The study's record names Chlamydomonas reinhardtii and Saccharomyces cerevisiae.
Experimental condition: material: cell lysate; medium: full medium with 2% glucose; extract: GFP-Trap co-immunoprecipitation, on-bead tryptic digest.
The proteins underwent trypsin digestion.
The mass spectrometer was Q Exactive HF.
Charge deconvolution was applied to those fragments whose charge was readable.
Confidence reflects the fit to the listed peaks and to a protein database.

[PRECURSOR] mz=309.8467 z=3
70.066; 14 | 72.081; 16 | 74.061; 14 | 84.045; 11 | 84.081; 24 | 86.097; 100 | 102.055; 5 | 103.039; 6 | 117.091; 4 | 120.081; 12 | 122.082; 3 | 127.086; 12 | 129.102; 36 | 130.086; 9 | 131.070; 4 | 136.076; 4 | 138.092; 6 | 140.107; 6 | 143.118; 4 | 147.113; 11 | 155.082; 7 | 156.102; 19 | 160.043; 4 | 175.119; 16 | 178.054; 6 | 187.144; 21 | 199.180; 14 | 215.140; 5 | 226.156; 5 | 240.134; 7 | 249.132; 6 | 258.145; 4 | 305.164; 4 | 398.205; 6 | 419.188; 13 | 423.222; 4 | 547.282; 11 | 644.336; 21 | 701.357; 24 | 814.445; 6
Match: LLGPKDER (99%)
Modified residues: none
Molecular formula: C40H70N12O13
Calculated mass: 926.5185 Da
Explained intensity: 57%
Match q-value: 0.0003
From protein: Glutamine--tRNA ligase (GLN4, P13188)
Residues whose order the peaks leave open: D6-E7
Assigned peaks: 70.066 is imm(P), 84.045 is imm(E-H2O), 84.081 is imm(K-NH3), 86.097 is imm(L/I), 102.055 is imm(E), 127.086 is int(GP-CO), 155.082 is int(GP), 175.119 is y1, 199.180 is a2, 226.156 is int(PK), 398.205 is int(GPKD), 419.188 is y3, 547.282 is y4, 644.336 is y5, 701.357 is y6, 814.445 is y7